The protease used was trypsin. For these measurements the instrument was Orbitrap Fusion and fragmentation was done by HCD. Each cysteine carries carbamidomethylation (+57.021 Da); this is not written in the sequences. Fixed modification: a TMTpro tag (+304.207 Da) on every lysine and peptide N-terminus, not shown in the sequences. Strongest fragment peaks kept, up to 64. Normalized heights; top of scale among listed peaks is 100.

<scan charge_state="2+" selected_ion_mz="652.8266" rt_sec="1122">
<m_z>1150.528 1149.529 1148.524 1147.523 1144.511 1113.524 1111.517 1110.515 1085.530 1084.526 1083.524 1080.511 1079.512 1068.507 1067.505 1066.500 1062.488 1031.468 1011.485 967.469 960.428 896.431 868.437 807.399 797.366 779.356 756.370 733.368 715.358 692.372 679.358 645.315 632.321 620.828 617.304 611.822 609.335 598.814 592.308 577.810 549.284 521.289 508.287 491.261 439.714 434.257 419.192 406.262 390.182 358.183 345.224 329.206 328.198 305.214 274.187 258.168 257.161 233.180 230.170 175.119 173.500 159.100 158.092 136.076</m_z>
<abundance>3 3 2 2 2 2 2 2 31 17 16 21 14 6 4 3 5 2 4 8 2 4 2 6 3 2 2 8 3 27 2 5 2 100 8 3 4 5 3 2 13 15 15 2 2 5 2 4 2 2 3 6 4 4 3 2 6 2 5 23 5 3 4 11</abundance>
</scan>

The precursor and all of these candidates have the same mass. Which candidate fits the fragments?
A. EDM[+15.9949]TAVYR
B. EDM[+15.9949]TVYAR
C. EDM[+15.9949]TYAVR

EDM[+15.9949]TYAVR, candidate C. The b and y ion matches total 8 for A, 8 for B and 11 for C.

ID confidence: very strong, 99%
Interpreted peaks:
  620.83 precursor-CH4SO²⁺
  692.37 y6-CH4SO
  175.12 y1
  521.29 a2
  508.29 y4
  549.28 b2
  136.08 immonium Y
  967.47 b6-CH4SO
  733.37 b4-CH4SO
  807.40 y7-CH4SO
  257.16 y2-NH3
  434.26 b1
  328.20 y3-NH3
  158.09 y1-NH3
  896.43 b5-CH4SO
  406.26 a1
  609.34 y5
  305.21 intact tag
  797.37 b4
  592.31 y5-NH3
  274.19 y2
  345.22 y3
  632.32 b3-CH4SO
  779.36 b4-H2O
  756.37 y6
  1031.47 b6
  491.26 y4-NH3
  960.43 b5